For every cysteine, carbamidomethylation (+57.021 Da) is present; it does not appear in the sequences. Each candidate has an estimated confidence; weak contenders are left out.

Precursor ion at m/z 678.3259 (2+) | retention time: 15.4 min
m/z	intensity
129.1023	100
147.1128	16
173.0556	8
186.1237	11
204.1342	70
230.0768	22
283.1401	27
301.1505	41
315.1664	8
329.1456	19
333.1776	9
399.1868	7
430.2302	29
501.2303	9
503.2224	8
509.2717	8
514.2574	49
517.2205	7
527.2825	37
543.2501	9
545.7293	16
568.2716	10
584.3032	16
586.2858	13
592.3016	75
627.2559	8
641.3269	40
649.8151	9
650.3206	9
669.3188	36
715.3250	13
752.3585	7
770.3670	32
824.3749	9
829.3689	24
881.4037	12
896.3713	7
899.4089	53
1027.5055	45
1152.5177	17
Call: GDGVKEEGGPPEGK (near certain)
Error: +0.6 ppm
Share of listed intensity explained: 89%
Bond coverage: 13 of 13
Peak annotations:
129.10 y1-H2O
147.11 y1
173.06 b2
186.12 y2-H2O
204.13 y2
230.08 b3
301.15 a4
315.17 y3-H2O
329.15 b4
333.18 y3
430.23 y4
509.27 y5-H2O
514.26 y10 2+
527.28 y5
568.27 b6-H2O
584.30 y6
586.29 b6
592.30 y12 2+
641.33 y7
649.82 y13 2+
650.32 y13 2+ isotope
669.32 parent-H2O 2+
715.33 b7
752.36 y8-H2O
770.37 y8
829.37 b9
881.40 y9-H2O
899.41 y9
1027.51 y10
1152.52 b12

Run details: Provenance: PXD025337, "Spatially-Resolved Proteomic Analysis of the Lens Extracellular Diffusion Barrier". Organism(s): Bos taurus. Protease for the digest: trypsin. Spectra were recorded on Q Exactive Plus using HCD fragmentation.